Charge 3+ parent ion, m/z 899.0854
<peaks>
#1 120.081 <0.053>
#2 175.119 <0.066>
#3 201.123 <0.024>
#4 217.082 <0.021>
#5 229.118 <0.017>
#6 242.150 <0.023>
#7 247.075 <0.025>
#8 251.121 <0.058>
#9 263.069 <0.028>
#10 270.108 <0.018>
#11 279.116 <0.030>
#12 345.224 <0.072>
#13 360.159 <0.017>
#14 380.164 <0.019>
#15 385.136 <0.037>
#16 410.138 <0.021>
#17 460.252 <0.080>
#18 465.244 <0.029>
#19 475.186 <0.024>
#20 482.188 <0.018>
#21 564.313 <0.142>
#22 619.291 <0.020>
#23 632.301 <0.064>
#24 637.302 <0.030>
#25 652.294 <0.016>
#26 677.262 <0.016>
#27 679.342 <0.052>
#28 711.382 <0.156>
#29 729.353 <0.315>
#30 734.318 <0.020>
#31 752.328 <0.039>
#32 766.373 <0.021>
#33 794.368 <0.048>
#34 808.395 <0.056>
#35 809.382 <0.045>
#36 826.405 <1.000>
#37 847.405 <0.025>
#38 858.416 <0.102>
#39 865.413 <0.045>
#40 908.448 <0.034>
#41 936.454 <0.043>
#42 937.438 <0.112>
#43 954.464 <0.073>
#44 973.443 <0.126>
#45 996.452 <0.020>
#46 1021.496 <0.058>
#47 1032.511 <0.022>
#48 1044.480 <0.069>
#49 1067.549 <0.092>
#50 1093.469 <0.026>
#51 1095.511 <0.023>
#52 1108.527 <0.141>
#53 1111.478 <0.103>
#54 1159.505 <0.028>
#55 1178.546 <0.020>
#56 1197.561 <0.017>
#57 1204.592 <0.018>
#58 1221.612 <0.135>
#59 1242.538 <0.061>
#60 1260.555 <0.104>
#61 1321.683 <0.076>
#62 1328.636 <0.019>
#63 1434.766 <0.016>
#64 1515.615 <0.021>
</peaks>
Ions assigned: y1 at 175.119, y3 at 345.224, y4 at 460.252, y6 at 632.301, y7 at 729.353, y8 at 826.405, y9 at 954.464, y10 at 1067.549, b2 at 279.116, b3 at 380.164, b6 at 637.302, b7 at 752.328, b8 at 865.413, b9 at 996.452, b10 at 1111.478, b14 at 1515.615, y8-H2O at 808.395, y8-NH3 at 809.382, y9-H2O at 936.454, y9-NH3 at 937.438, b6-H2O at 619.291, b7-H2O at 734.318, b8-H2O at 847.405, b10-H2O at 1093.469, a2 at 251.121, ID-CO internal at 201.123, ID internal at 229.118, LQ internal at 242.150, MD internal at 247.075, PGD internal at 270.108, DLM internal at 360.159, PGDD internal at 385.136, DLMD internal at 475.186, PPGDD internal at 482.188, imm. F at 120.081
Shortlist:
1. MFTSGIDLMDMASDILQPPGDDVAR | high, 99%
PTMs: none
Formula: C114H183N29O40S3
Matched intensity: 63%
Backbone bonds with an ion: 16 of 24
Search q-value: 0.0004
Species: Rattus norvegicus
Precursor neutral mass: 2694.234 Da

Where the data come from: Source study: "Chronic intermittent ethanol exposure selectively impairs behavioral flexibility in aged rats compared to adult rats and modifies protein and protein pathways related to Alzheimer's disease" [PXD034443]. The sample comes from Rattus norvegicus. Recorded for this sample: material: hippocampus; time: young adult (8 weeks old at start); tmt mix: ethanol gavage and water gavage rats; fraction: 22. The sample was digested using trypsin. Mass spectrometer used: Q Exactive HF.